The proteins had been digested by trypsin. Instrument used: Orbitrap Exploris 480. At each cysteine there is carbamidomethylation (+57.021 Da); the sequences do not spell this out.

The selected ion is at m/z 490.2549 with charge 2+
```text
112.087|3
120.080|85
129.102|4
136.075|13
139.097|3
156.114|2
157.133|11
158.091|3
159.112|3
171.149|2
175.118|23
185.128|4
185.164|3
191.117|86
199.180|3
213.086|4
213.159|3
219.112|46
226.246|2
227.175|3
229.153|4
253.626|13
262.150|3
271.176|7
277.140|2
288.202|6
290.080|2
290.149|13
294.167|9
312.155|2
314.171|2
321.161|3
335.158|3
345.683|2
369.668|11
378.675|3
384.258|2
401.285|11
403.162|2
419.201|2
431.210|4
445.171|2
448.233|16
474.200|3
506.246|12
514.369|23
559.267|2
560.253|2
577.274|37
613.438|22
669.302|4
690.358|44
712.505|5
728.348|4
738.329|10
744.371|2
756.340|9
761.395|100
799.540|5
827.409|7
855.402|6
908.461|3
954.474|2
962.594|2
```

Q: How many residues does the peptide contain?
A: The peptide has 8 residues.

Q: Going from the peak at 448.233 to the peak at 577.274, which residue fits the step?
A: The difference is 129.041, which corresponds to glutamate (E), residue mass 129.043.

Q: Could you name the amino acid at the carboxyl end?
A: Arginine, written R.

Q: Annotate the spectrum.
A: 175.118 y1 +R, 288.202 y2 +I, 448.233 y3 +C, 577.274 y4 +E, 690.358 y5 +L, 345.683 y5^2, 761.395 y6 +A, 908.461 y7 +F, 219.112 b2 +AF, 290.149 b3 +A, 158.091 y1-NH3, 271.176 y2-NH3, 431.210 y3-NH3, 559.267 y4-H2O, 560.253 y4-NH3, 744.371 y6-NH3, 191.117 a2, 157.133 AL-CO internal, 185.128 AL internal, 290.080 EC internal, 314.171 ALE internal, 403.162 LEC internal, 474.200 ALEC internal, 112.087 imm(R-NH3), 120.080 imm(F)

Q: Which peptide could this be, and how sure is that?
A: AFALECIR - 99%
Probable second peptide in the scan: RHPDYSVVLLLR/3 at m/z 489.95, with 294.167 b2, 401.285 y3, 506.246 b4, 514.369 y4, 613.438 y5, 712.505 y6, 756.340 b6, 799.540 y7, 954.474 b8, 962.594 y8